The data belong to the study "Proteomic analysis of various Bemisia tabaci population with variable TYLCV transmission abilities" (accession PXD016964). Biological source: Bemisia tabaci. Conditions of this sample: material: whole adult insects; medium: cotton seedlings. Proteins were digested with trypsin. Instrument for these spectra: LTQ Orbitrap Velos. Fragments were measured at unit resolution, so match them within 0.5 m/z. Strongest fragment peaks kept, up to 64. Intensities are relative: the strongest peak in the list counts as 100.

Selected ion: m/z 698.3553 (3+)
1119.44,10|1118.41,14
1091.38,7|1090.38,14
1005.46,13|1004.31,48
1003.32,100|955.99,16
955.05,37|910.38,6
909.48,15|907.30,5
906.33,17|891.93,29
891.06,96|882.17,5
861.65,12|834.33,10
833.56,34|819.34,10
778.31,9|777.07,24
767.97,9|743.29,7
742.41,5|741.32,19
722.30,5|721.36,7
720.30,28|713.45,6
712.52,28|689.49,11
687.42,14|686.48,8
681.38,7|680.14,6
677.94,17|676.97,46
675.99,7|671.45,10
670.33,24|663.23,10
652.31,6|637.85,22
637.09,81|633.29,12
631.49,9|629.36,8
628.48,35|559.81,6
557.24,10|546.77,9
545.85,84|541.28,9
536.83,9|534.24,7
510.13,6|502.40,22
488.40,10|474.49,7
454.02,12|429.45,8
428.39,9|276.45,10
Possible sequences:
- ALKDLEAPHDPSVSVEETR: very strong, 99%
Calculated monoisotopic mass: 2092.0437 Da
Error: +0.2 ppm
Intensity explained: 75%
Bond coverage: 15 of 18
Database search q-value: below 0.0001
Observed mass: 2092.044 Da
Order not fixed by the main ion series: A1-L2, T18-R19
Peak assignments: 488.40 = b9^2, 502.40 = y9^2, 534.24 = y4, 536.83 = b10-18^2, 541.28 = b5, 545.85 = b10^2, 559.81 = y10^2, 628.48 = y11^2, 633.29 = y5, 637.09 = y17^3, 652.31 = b6-18, 670.33 = b6, 671.45 = b6 isotope, 676.97 = y12^2, 687.42 = b13^2, 712.52 = y13^2, 720.30 = y6, 721.36 = y6 isotope, 741.32 = b7, 742.41 = b7 isotope, 777.07 = y14^2, 819.34 = y7, 833.56 = y15^2, 891.06 = y16^2, 906.33 = y8, 907.30 = y8 isotope, 909.48 = b17^2, 955.05 = y17^2, 1003.32 = y9, 1004.31 = y9 isotope, 1090.38 = b10, 1091.38 = b10 isotope, 1118.41 = y10, 1119.44 = y10 isotope